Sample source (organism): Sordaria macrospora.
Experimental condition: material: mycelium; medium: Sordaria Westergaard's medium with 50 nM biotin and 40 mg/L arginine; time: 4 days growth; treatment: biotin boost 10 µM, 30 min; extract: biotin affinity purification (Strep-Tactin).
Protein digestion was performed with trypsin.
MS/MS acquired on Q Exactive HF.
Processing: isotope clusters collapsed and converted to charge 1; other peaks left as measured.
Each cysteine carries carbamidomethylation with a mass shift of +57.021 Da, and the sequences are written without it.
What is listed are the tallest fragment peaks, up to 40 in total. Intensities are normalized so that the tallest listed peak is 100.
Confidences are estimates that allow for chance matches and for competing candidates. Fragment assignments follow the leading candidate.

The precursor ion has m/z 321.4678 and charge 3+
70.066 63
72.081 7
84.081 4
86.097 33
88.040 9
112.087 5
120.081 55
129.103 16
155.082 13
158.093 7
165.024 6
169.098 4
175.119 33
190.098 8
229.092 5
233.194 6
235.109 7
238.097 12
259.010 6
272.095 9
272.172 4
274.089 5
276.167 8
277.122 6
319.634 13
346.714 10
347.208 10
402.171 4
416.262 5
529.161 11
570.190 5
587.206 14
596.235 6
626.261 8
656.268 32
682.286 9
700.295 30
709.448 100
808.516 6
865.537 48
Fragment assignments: y1 +R = 175.119; y2 +T = 276.167; y3 +A = 347.208; y5 +D[Cation:Ca]S = 587.206; y6 +I = 700.295; b4 = 529.161; y1-NH3 = 158.093; y5-NH3 = 570.190; y6-H2O = 682.286; a1 = 88.040; a2 = 235.109; imm. L/I = 86.097; imm. R-NH3 = 112.087; imm. F = 120.081
Ranked matches:
#1 DFIDSATR plus a calcium ion in place of two protons (+37.947 Da), site not determined | 90%
Organism: Sordaria macrospora
Precursor neutral mass: 961.382 Da